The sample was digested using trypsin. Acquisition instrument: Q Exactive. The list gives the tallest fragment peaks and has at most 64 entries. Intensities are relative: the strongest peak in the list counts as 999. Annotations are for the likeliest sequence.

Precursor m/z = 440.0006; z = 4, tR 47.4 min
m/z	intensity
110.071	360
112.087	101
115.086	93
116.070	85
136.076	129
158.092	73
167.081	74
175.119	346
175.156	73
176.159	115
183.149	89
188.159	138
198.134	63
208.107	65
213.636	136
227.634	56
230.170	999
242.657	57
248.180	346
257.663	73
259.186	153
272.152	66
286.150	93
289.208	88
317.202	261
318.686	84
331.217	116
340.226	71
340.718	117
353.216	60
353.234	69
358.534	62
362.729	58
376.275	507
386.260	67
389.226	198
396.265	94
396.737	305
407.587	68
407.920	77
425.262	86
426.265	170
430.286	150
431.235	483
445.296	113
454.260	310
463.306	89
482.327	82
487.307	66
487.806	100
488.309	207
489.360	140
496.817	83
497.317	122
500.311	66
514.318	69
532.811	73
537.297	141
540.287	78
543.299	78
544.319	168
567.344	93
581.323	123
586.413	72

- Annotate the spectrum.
  175.119 = y1; 431.235 = y4; 544.319 = y5; 331.217 = b1; 430.286 = b2; 567.344 = b3; 158.092 = y1-NH3; 286.150 = y2-NH3; 396.737 = b5-H3PO4^2; 110.071 = imm H; 112.087 = imm R-NH3; 230.170 = intact tag

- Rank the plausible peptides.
  1. [TMT6plex]-TVHRS[Phospho]PLLLGAQR - confident

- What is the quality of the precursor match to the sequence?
  Theoretical m/z = 440.0001, thus error = +1.2 ppm.

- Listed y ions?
  y1, y4 and y5.

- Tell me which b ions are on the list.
  b1, b2 and b3.